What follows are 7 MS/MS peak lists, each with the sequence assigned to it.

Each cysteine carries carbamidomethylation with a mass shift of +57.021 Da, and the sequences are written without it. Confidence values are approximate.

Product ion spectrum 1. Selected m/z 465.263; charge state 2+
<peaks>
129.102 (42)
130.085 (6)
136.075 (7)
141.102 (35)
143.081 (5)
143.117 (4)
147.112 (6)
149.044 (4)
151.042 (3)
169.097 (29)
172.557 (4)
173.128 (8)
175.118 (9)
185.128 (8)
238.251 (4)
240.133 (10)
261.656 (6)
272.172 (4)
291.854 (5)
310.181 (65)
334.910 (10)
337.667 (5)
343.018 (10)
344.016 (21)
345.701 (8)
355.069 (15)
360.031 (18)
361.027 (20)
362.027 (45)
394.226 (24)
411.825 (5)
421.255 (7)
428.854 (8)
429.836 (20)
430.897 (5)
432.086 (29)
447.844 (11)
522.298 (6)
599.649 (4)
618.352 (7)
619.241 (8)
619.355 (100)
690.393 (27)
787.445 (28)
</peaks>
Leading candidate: AAPAPTHVR(+10.01)
Assignment confidence: 99%
Molecular formula: C34[13C]6H66N10[15N]4O11 | Calculated mass: 928.5118 Da | Matched intensity: 51% | Source protein: Neurosecretory protein VGF (VGF, O15240) | Residues the ladder does not order: H7-V8
Labelled peaks: y1 at 185.128, y3 at 421.255, y4 at 522.298, y4++ at 261.656, y5 at 619.355, y5++ at 310.181, y6 at 690.393, y6++ at 345.701, y7 at 787.445, y7++ at 394.226, b2 at 143.081, b3 at 240.133, internal AP-CO at 141.102, internal AP at 169.097

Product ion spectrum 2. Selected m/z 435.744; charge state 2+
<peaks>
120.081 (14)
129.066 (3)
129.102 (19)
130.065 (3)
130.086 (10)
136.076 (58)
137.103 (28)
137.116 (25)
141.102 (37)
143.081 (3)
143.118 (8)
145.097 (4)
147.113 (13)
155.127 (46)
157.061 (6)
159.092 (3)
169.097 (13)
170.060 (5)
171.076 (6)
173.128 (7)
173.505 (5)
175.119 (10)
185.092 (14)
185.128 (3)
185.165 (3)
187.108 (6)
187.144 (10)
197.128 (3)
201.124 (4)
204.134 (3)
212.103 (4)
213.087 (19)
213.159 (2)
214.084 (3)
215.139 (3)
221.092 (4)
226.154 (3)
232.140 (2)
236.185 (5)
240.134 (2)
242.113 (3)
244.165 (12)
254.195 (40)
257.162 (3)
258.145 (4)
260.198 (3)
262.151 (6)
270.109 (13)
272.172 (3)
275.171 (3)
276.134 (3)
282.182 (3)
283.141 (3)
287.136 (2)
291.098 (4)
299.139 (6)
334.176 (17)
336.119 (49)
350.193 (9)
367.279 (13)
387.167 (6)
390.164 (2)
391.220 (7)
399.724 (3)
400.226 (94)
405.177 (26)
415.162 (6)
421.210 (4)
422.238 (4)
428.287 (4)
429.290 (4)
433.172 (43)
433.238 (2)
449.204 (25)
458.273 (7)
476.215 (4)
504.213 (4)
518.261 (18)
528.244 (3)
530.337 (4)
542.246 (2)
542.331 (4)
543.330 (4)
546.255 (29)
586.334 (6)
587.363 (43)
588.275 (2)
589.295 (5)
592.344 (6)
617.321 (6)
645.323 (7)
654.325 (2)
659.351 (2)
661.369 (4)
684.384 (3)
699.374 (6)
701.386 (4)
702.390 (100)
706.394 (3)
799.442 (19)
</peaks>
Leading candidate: APDGYIVK(+8.01)
Assignment confidence: 99%
Molecular formula: C34[13C]6H63N7[15N]2O12 | Calculated mass: 869.4738 Da | Matched intensity: 65% | Source protein: ATP-dependent RNA helicase DDX1 (DDX1, Q92499) | Residues the ladder does not order: none
Labelled peaks: y1 at 155.127, y2 at 254.195, y3 at 367.279, y4 at 530.337, y5 at 587.363, y6 at 702.390, y7 at 799.442, y7++ at 400.226, b2 at 169.097, b5 at 504.213, y1-H2O at 137.116, y2-H2O at 236.185, y4-NH3++ at 257.162, y6-H2O at 684.384, y7-H2O++ at 391.220, a2 at 141.102, a5 at 476.215, internal PD-CO at 185.092, internal IV-CO at 185.165, internal PD at 213.087, internal IV at 213.159, internal GY at 221.092, internal PDG at 270.109, internal GYI at 334.176, internal DGY at 336.119, internal PDGY at 433.172, internal GYIV at 433.238, internal DGYI at 449.204, internal PDGYI at 546.255, internal PDGYIV at 645.323, immonium Y at 136.076

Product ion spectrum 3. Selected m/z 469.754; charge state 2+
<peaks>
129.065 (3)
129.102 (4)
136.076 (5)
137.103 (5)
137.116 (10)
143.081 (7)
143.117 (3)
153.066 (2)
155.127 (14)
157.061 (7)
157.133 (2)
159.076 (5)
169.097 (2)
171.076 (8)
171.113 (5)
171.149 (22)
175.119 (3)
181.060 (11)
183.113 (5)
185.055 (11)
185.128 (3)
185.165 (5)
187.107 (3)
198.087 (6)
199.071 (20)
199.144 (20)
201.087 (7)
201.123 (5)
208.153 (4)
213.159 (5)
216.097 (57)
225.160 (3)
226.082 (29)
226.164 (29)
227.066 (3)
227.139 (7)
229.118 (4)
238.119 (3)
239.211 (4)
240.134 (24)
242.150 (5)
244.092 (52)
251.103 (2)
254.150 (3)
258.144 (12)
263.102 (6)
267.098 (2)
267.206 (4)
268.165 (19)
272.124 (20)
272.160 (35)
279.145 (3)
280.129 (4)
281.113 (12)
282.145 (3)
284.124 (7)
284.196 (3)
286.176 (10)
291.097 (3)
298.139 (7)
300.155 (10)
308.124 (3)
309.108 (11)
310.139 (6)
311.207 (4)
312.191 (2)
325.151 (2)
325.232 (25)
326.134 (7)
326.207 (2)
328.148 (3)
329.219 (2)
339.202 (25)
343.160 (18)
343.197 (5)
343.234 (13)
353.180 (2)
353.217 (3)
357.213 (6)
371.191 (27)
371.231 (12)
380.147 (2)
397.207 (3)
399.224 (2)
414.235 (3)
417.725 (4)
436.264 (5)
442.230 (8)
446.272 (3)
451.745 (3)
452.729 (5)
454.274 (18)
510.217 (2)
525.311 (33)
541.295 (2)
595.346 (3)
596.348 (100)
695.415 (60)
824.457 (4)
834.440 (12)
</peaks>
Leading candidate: NEVAAEVAK(+8.01)
Assignment confidence: 99%
Molecular formula: C33[13C]6H67N9[15N]2O15 | Calculated mass: 937.4960 Da | Matched intensity: 56% | Source protein: Methionine--tRNA ligase, cytoplasmic (MARS1, P56192) | Residues the ladder does not order: none
Labelled peaks: y1 at 155.127, y2 at 226.164, y3 at 325.232, y4 at 454.274, y5 at 525.311, y6 at 596.348, y7 at 695.415, y8 at 824.457, b2 at 244.092, b3 at 343.160, y1-H2O at 137.116, y2-H2O at 208.153, y4-H2O at 436.264, y7-H2O++ at 339.202, b2-H2O at 226.082, b2-NH3 at 227.066, b3-H2O at 325.151, b3-NH3 at 326.134, a2 at 216.097, internal AA at 143.081, internal VA-CO at 143.117, internal VA at 171.113, internal AE at 201.087, internal EV-CO at 201.123, internal EV at 229.118, internal VAA at 242.150, internal AAE at 272.124, internal EVA-H2O at 282.145, internal EVA at 300.155, internal EVAA at 371.191

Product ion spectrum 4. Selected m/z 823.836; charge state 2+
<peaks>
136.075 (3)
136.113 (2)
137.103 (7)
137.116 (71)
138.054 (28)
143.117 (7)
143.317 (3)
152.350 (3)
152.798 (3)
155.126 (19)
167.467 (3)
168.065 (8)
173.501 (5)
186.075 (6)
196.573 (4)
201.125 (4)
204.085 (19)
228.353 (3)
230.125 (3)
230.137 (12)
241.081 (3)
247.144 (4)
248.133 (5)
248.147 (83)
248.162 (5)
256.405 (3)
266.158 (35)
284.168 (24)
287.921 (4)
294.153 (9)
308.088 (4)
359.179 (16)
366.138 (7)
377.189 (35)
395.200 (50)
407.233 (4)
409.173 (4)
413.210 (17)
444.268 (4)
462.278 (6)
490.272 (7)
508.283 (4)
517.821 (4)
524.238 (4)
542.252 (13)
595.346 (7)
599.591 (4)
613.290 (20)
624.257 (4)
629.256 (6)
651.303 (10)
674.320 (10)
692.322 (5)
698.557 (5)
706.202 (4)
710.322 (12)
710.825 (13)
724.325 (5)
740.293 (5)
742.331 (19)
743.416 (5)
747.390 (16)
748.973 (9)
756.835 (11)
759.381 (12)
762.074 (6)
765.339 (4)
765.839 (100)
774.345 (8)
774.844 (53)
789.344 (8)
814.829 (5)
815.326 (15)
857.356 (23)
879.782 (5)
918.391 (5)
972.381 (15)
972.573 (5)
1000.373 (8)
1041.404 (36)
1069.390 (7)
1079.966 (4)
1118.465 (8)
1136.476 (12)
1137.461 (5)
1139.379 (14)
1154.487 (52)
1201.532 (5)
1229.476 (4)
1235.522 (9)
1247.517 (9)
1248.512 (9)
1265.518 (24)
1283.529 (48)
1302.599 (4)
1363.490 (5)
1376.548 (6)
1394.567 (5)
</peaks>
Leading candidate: EK(+8.01)EIS(+79.97)DDEAEEEK(+8.01)
Assignment confidence: 99%
Molecular formula: C50[13C]12H100N11[15N]4O34P | Calculated mass: 1645.6579 Da | Matched intensity: 57% | Source protein: Heat shock protein HSP 90-beta (HSP90AB1, P08238) | Residues the ladder does not order: E1-K2
Labelled peaks: y1 at 155.126, y2 at 284.168, y3 at 413.210, y4 at 542.252, y5 at 613.290, y6 at 742.331, y7 at 857.356, y8 at 972.381, y9 at 1139.379, b2 at 266.158, b3 at 395.200, b4 at 508.283, b11 at 1363.490, y1-H2O at 137.116, y4-H2O at 524.238, y6-H2O at 724.325, y9-H3PO4 at 1041.404, y10-H3PO4 at 1154.487, y11-H3PO4 at 1283.529, y12-H3PO4++ at 710.322, b2-H2O at 248.147, b3-H2O at 377.189, b4-H2O at 490.272, b10-H3PO4 at 1136.476, b11-H3PO4 at 1265.518, b12-H3PO4 at 1394.567, precursor-H3PO4++ at 774.844, precursor-H2O++ at 814.829, y12-H3PO4++ 13C at 710.825, b10-H3PO4 13C at 1137.461

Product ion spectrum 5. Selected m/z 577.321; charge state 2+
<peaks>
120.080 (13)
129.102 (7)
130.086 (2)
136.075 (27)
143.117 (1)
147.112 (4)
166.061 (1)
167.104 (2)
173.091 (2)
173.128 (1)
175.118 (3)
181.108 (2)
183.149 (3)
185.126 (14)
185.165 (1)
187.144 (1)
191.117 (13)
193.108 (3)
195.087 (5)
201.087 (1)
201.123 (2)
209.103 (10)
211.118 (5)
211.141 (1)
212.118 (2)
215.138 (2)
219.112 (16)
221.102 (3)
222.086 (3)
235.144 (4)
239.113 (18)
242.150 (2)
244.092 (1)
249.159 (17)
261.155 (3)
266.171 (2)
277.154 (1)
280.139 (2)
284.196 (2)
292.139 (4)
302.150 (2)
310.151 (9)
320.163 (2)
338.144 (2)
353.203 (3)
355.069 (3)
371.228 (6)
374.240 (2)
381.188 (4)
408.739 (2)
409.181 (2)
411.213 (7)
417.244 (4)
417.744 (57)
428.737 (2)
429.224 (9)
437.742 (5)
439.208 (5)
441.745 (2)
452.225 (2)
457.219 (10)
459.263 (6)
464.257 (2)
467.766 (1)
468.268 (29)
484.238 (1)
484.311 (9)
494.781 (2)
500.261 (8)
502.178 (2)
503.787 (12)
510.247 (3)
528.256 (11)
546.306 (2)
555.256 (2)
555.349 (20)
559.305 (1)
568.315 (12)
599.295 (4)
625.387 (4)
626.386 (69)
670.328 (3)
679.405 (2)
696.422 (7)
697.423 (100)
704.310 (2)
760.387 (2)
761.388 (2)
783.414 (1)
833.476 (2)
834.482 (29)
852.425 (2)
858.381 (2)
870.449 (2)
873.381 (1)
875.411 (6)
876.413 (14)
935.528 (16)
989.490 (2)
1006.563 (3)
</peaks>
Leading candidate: FATHAAALSVR(+10.01)
Assignment confidence: 99%
Molecular formula: C45[13C]6H82N12[15N]4O14 | Calculated mass: 1152.6279 Da | Matched intensity: 74% | Source protein: Splicing factor, proline- and glutamine-rich (SFPQ, P23246) | Residues the ladder does not order: none
Labelled peaks: y1 at 185.126, y2 at 284.196, y3 at 371.228, y4 at 484.311, y5 at 555.349, y6 at 626.386, y7 at 697.423, y8 at 834.482, y8++ at 417.744, y9 at 935.528, y9++ at 468.268, y10 at 1006.563, y10++ at 503.787, b2 at 219.112, b3 at 320.163, b4 at 457.219, b5 at 528.256, b6 at 599.295, b7 at 670.328, b8 at 783.414, b9 at 870.449, y8-H2O++ at 408.739, y9-H2O++ at 459.263, y10-H2O++ at 494.781, b3-H2O at 302.150, b4-H2O at 439.208, b5-H2O at 510.247, a2 at 191.117, a4 at 429.224, a5 at 500.261, precursor-H2O++ at 568.315, internal AT at 173.091, internal LS-CO at 173.128, internal HA-CO at 181.108, internal LS at 201.123, internal HA at 209.103, internal TH-CO at 211.118, internal TH-H2O at 221.102, internal TH at 239.113, internal HAA at 280.139, internal ATH-H2O at 292.139, internal ATH at 310.151, internal ATHA at 381.188, immonium F at 120.080

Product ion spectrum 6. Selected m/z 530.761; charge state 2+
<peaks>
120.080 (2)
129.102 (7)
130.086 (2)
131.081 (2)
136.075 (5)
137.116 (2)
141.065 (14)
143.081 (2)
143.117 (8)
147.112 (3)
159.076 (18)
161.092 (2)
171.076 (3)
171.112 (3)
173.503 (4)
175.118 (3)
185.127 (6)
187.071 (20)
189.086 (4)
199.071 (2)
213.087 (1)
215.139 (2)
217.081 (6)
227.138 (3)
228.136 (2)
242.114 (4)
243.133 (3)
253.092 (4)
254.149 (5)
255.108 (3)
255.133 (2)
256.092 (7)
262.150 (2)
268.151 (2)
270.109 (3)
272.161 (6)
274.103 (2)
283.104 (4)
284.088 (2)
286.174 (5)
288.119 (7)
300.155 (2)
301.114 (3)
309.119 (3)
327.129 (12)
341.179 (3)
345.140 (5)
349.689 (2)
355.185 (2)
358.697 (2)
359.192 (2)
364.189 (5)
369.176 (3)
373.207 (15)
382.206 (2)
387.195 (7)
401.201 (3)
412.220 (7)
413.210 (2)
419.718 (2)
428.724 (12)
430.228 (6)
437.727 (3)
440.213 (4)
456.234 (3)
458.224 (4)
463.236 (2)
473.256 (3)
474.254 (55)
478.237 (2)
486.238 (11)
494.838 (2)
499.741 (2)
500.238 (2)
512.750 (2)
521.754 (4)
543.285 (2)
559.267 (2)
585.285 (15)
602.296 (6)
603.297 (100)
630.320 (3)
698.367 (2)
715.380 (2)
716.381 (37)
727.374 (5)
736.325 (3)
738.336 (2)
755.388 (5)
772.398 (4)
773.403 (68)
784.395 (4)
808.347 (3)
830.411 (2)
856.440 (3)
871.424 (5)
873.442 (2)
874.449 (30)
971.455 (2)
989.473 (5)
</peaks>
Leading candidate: ADTGLETSTR(+10.01)
Assignment confidence: 99%
Molecular formula: C35[13C]6H71N9[15N]4O19 | Calculated mass: 1059.5072 Da | Matched intensity: 75% | Source protein: Double-strand break repair protein MRE11 (MRE11, P49959) | Residues the ladder does not order: none
Labelled peaks: y1 at 185.127, y2 at 286.174, y3 at 373.207, y4 at 474.254, y5 at 603.297, y6 at 716.381, y6++ at 358.697, y7 at 773.403, y8 at 874.449, y8++ at 437.727, y9 at 989.473, b2 at 187.071, b3 at 288.119, b4 at 345.140, b5 at 458.224, y5-H2O at 585.285, y6-H2O at 698.367, y6-H2O++ at 349.689, y7-H2O at 755.388, y8-H2O at 856.440, y8-H2O++ at 428.724, y9-H2O++ at 486.238, b3-H2O at 270.109, b4-H2O at 327.129, b5-H2O at 440.213, a2 at 159.076, a5 at 430.228, precursor-H2O++ at 521.754, internal GL-CO at 143.117, internal TS-CO at 161.092, internal TS-H2O at 171.076, internal GL at 171.112, internal TS at 189.086, internal DT-H2O at 199.071, internal LE-CO at 215.139, internal DT at 217.081, internal LE at 243.133, internal TGL-H2O at 254.149, internal DTG-H2O at 256.092, internal TGL at 272.161, internal DTG at 274.103, internal GLE at 300.155, internal TGLE at 401.201, y6++ 13C at 359.192

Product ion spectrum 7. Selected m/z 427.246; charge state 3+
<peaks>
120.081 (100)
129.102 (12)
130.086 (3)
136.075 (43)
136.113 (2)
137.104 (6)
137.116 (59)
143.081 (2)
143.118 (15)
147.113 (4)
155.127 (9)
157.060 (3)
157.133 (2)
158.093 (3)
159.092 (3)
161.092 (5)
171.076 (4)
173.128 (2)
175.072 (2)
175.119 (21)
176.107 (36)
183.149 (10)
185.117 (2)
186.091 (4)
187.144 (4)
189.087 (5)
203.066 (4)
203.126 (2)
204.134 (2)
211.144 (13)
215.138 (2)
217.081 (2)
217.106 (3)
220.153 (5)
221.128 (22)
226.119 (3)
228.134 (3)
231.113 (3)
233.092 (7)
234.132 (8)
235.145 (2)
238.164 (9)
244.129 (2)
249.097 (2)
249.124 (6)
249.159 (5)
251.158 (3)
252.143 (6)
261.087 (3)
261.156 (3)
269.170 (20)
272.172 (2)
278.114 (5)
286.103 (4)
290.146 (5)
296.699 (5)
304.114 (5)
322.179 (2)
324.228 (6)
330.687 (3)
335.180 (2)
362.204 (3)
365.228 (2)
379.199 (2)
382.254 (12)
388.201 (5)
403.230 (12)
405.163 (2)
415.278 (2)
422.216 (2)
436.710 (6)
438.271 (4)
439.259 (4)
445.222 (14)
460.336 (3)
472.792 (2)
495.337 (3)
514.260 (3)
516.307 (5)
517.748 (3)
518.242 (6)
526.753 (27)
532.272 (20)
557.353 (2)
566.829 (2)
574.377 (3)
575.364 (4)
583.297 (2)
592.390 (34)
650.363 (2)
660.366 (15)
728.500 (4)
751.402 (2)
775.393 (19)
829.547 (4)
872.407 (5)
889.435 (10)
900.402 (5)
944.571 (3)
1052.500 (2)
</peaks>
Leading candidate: FTSDTK(+8.01)PIINK(+8.01)
Assignment confidence: 99%
Molecular formula: C45[13C]12H94N10[15N]4O18 | Calculated mass: 1278.7155 Da | Matched intensity: 42% | Source protein: Nuclear pore complex protein Nup93 (NUP93, Q8N1F7) | Residues the ladder does not order: none
Labelled peaks: y1 at 155.127, y2 at 269.170, y3 at 382.254, y4 at 495.337, y5 at 592.390, y5++ at 296.699, y6 at 728.500, y7 at 829.547, y7++ at 415.278, y8 at 944.571, y8++ at 472.792, y9++ at 516.307, y10++ at 566.829, b2 at 249.124, y1-H2O at 137.116, y2-H2O at 251.158, y2-NH3 at 252.143, y3-NH3 at 365.228, y5-NH3 at 575.364, b2-H2O at 231.113, a2 at 221.128, internal TSD-H2O at 286.103, internal TSD at 304.114, internal PII at 324.228, internal TSDT at 405.163, internal PIIN at 438.271, internal K(+8.01)PII at 460.336, immonium F at 120.081

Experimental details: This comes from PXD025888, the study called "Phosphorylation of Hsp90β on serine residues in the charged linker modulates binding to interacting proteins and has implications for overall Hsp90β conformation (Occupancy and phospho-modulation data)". Organism of origin: Homo sapiens. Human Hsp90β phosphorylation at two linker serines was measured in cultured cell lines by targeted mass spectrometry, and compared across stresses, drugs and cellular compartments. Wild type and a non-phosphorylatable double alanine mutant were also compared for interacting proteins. Measurements were performed with Orbitrap Fusion as the instrument.